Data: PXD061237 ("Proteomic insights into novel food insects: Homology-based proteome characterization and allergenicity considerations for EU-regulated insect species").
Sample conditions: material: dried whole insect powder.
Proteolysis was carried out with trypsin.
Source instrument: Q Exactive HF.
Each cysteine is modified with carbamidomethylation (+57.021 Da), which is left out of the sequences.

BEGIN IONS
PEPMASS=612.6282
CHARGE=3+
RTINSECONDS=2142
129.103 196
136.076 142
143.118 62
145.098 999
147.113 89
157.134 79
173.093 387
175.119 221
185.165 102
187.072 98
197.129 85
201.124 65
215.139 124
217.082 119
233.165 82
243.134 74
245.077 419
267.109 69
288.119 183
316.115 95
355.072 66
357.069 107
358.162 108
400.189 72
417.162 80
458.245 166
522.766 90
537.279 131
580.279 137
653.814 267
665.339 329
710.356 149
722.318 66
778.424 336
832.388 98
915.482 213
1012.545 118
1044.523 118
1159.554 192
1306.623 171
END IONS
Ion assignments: 175.119 y1+, 537.279 y4+, 665.339 y5+, 778.424 y6+, 915.482 y7+, 458.245 y7++, 1044.523 y8+, 522.766 y8++, 1159.554 y9+, 580.279 y9++, 1306.623 y10+, 653.814 y10++, 710.356 y11++, 832.388 y13++, 173.093 b2+, 288.119 b3+, 417.162 b4+, 145.098 a2+, 187.072 AD internal, 215.139 EI-CO internal, 217.082 DE-CO internal, 243.134 EI internal, 245.077 DE internal, 267.109 EH internal, 316.115 ADE internal, 358.162 DEI internal
Best match: TADEIFDEHLQNFTR, probability 0.99
Modifications: none | Molecular formula: C80H118N22O28 | Precursor mass error: +7.7 ppm | Explained intensity: 80% | Backbone bonds with an ion: 11 of 14 | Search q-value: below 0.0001 | From protein: Endophilin-A (GEV33_002876, A0A8J6HSF8) | Position in protein: 33-47 | Residues whose order the peaks leave open: T1-A2, N12-T14